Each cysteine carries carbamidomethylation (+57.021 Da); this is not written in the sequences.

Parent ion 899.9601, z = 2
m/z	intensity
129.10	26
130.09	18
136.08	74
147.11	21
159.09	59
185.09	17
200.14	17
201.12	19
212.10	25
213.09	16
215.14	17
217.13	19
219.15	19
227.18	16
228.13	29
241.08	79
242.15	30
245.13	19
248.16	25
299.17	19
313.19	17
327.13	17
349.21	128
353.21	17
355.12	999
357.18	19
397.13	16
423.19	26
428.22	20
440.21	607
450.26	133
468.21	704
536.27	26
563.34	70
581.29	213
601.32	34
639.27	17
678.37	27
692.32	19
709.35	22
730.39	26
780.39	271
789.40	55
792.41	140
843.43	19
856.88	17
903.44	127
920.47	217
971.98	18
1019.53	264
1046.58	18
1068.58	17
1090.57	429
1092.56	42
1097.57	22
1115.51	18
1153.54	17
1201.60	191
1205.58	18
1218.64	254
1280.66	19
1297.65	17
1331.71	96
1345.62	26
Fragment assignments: 129.10 = y1-H2O, 130.09 = y1-NH3, 147.11 = y1, 200.14 = internal-NL-CO, 213.09 = a2, 215.14 = internal-LT, 227.18 = internal-LL, 228.13 = internal-NL, 241.08 = b2, 242.15 = internal-LQ, 248.16 = y2, 299.17 = internal-QAV, 313.19 = internal-LQA, 327.13 = a3, 349.21 = y3, 355.12 = b3, 357.18 = internal-ENL, 440.21 = a4, 450.26 = y4, 468.21 = b4, 563.34 = y5, 581.29 = b5, 678.37 = y6, 692.32 = b6-NH3, 709.35 = b6, 780.39 = b7, 792.41 = y7, 903.44 = y8-NH3, 920.47 = y8, 1019.53 = y9, 1090.57 = y10, 1201.60 = y11-NH3, 1218.64 = y11, 1331.71 = y12
Candidate: [Gln->pyro-Glu]-QENLLQAVQNDLTTTK (prob. 99%)
Chemical formula: C76H127N21O29
Intensity explained: 87%
Backbone bonds with an ion: 14 of 15
From protein: Uncharacterized protein (NEMVEDRAFT_v1g243181, A7S6D7)
Protein positions: 27-42
Order not fixed by the main ion series: Q1-E2

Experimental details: The sample derives from Nematostella vectensis. The proteins had been digested by trypsin. Recorded on Q Exactive. Multiply charged fragments may be listed at their singly charged m/z, since the data were charge-deconvoluted.